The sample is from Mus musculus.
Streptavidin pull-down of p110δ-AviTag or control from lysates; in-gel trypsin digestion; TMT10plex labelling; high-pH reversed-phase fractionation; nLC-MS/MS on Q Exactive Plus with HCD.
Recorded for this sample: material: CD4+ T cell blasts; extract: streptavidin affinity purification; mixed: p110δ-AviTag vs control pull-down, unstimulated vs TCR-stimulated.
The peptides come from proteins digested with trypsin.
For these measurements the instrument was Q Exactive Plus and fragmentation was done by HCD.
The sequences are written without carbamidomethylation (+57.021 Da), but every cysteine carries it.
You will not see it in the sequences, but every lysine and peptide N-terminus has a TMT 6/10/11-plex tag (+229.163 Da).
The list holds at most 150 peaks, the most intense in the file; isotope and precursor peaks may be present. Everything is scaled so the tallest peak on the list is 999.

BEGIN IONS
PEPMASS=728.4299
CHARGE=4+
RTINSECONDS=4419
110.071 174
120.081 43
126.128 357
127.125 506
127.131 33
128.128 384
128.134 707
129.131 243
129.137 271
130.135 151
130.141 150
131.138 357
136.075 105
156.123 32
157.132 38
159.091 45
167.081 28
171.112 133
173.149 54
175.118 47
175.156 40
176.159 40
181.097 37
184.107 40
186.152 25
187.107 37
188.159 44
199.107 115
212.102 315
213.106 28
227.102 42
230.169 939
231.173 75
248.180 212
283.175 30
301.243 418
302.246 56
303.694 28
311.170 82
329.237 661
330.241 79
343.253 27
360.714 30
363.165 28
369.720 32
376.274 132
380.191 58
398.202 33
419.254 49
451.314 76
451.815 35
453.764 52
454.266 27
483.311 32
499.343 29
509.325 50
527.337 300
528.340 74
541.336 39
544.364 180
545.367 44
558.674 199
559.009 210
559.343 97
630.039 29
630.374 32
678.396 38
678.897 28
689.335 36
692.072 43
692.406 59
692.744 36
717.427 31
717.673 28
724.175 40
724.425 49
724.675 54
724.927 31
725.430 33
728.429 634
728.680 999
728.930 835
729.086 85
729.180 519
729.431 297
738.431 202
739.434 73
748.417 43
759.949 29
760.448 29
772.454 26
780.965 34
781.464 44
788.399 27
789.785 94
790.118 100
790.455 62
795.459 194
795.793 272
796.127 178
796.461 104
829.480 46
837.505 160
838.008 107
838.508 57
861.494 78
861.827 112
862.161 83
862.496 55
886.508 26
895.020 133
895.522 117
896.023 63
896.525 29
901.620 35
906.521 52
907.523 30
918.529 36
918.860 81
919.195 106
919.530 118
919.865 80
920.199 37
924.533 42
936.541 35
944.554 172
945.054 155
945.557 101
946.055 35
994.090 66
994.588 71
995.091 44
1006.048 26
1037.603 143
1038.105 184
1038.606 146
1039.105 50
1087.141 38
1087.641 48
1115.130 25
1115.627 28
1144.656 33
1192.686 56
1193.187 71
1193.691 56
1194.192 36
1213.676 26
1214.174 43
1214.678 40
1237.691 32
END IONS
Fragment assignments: 376.27 -> y(1); 544.36 -> y(3); 901.62 -> y(4); 451.31 -> y(4)++; 780.97 -> y(9)++; 558.67 -> y(10)+++; 895.02 -> y(11)++; 944.55 -> y(12)++; 630.04 -> y(12)+++; 994.09 -> y(13)++; 1037.60 -> y(14)++; 692.07 -> y(14)+++; 1087.14 -> y(15)++; 1192.69 -> y(17)++; 795.46 -> y(17)+++; 861.49 -> y(19)+++; 329.24 -> b(1); 527.34 -> b(3); 738.43 -> b(5); 837.51 -> b(6); 924.53 -> b(7); 1237.69 -> b(10); 789.79 -> b(17)+++; 772.45 -> y(9)-NH3++; 886.51 -> y(11)-NH3++; 509.33 -> b(3)-H2O; 906.52 -> b(7)-H2O; 301.24 -> a(1); 499.34 -> a(3); 724.18 -> p-NH3++++; 728.43 -> p++++; 171.11 -> int PT-CO; 181.10 -> int PT-H2O; 184.11 -> int PN-CO; 187.11 -> int VS; 199.11 -> int PT; 212.10 -> int PN; 311.17 -> int PNV; 398.20 -> int PNVS; 230.17 -> intact tag; 126.13 -> tag reporter; 127.13 -> tag reporter; 127.13 -> tag reporter; 128.13 -> tag reporter; 128.13 -> tag reporter; 129.13 -> tag reporter; 129.14 -> tag reporter; 130.14 -> tag reporter; 130.14 -> tag reporter; 131.14 -> tag reporter; 213.11 -> int PN 13C; 231.17 -> intact tag 13C; 302.25 -> a(1) 13C; 330.24 -> b(1) 13C; 451.82 -> y(4)++ 13C; 528.34 -> b(3) 13C; 545.37 -> y(3) 13C; 559.01 -> y(10)+++ 13C; 559.34 -> y(10)+++ 13C2; 630.37 -> y(12)+++ 13C; 692.41 -> y(14)+++ 13C; 692.74 -> y(14)+++ 13C2; 724.43 -> p-NH3++++ 13C; 724.68 -> p-NH3++++ 13C2; 724.93 -> p-NH3++++ 13C3; 728.68 -> p++++ 13C; 728.93 -> p++++ 13C2; 729.18 -> p++++ 13C3; 739.43 -> b(5) 13C; 781.46 -> y(9)++ 13C; 790.12 -> b(17)+++ 13C; 790.46 -> b(17)+++ 13C2; 795.79 -> y(17)+++ 13C; 796.13 -> y(17)+++ 13C2; 796.46 -> y(17)+++ 13C3; 838.51 -> b(6) 13C; 861.83 -> y(19)+++ 13C; 862.16 -> y(19)+++ 13C2; 862.50 -> y(19)+++ 13C3; 895.52 -> y(11)++ 13C; 896.02 -> y(11)++ 13C2; 896.53 -> y(11)++ 13C3; 907.52 -> b(7)-H2O 13C; 945.05 -> y(12)++ 13C; 945.56 -> y(12)++ 13C2; 946.06 -> y(12)++ 13C3; 994.59 -> y(13)++ 13C; 995.09 -> y(13)++ 13C2; 1038.11 -> y(14)++ 13C; 1038.61 -> y(14)++ 13C2; 1039.11 -> y(14)++ 13C3; 1087.64 -> y(15)++ 13C; 1193.19 -> y(17)++ 13C; 1193.69 -> y(17)++ 13C2; 1194.19 -> y(17)++ 13C3
Rank 1: VPTPNVSVVDLTCRLEKPAK (99%)
Modified residues: only the fixed ones
Theoretical neutral mass: 2909.6981 Da
Explained intensity: 83%
Backbone bonds with an ion: 12 of 19
Precursor neutral mass: 2909.690 Da